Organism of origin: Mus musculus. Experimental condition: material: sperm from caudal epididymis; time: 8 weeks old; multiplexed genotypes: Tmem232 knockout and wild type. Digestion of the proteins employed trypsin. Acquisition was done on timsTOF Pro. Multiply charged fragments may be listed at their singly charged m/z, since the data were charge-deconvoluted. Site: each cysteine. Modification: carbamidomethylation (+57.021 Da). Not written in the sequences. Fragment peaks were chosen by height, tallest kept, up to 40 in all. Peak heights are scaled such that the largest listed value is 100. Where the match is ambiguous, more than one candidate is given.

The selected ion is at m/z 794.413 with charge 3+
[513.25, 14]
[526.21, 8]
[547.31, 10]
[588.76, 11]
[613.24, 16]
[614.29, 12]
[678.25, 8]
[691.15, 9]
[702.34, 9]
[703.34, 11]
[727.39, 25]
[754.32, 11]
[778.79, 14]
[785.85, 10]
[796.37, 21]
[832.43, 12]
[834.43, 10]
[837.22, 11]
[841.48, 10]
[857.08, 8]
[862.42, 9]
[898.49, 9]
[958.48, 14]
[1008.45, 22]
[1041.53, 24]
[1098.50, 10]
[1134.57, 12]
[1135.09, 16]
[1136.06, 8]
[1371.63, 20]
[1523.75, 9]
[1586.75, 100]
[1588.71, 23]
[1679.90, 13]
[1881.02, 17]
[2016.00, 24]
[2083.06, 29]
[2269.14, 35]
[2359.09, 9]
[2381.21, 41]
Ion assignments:
y(4)	513.25
y(5)	614.29
y(6)	727.39
y(10)^2	547.31
y(15)	1679.90
y(19)^2	1041.53
y(20)^2	1134.57
b(6)	702.34
b(14)-18	1523.75
precursor	2381.21
Leading candidate: IWN[Deamidated]SSLQSNKEPVGILTSNHR (favoured) / IWNSSLQSN[Deamidated]KEPVGILTSNHR (outside chance)
Protein's organism: Mus musculus
Precursor neutral mass: 2380.217 Da